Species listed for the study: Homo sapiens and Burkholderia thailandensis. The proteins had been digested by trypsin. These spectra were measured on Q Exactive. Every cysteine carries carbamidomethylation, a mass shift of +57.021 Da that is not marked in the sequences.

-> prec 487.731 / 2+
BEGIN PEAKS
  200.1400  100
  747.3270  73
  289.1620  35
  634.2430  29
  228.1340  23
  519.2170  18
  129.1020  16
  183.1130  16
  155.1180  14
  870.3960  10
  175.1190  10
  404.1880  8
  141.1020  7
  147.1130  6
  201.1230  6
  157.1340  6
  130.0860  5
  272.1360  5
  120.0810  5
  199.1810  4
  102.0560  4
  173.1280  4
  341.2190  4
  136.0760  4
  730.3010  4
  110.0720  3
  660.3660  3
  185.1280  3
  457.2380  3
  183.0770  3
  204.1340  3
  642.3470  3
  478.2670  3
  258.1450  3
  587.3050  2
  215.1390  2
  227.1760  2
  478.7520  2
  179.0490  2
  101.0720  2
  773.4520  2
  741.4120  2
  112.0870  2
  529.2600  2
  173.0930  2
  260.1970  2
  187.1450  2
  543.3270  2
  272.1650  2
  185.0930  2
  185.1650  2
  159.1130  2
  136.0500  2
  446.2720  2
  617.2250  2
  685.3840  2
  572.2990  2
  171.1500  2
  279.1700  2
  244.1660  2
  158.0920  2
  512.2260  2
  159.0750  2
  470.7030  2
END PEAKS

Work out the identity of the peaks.
immonium R-NH3 112.09, y1-NH3 158.09, y1 175.12, int(II-CO) 199.18, a2 200.14, int(II) 227.18, b2 228.13, y2-NH3 272.14, y2 289.16, b3 341.22, y3 404.19, y4 519.22, y5 634.24, y6-NH3 730.30, y6 747.33

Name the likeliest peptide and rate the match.
NIIDDDNR (secure)